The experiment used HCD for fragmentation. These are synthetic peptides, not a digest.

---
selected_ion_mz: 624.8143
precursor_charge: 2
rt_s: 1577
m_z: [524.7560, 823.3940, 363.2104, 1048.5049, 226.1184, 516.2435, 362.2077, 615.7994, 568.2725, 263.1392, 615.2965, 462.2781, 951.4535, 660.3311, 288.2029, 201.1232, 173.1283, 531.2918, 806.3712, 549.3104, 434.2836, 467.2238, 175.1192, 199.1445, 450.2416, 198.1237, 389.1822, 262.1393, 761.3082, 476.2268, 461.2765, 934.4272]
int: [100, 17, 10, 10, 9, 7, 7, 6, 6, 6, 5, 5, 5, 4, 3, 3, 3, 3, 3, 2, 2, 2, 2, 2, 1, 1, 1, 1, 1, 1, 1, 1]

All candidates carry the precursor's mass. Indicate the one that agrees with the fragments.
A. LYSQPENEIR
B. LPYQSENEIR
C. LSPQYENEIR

It's C: LSPQYENEIR. b and y ions matched in the spectrum: 5 for A, 5 for B and 11 for C.

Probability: 99%
Peak identities: {"175.1192": "y1", "288.2029": "y2", "531.2918": "y4", "660.3311": "y5", "823.3940": "y6", "951.4535": "y7", "476.2268": "y7^2", "1048.5049": "y8", "524.7560": "y8^2", "568.2725": "y9^2", "201.1232": "b2", "806.3712": "y6-NH3", "934.4272": "y7-NH3", "467.2238": "y7-H2O^2", "516.2435": "y8-NH3^2", "173.1283": "a2", "198.1237": "internal PQ-CO", "226.1184": "internal PQ", "389.1822": "internal PQY", "761.3082": "internal PQYENE"}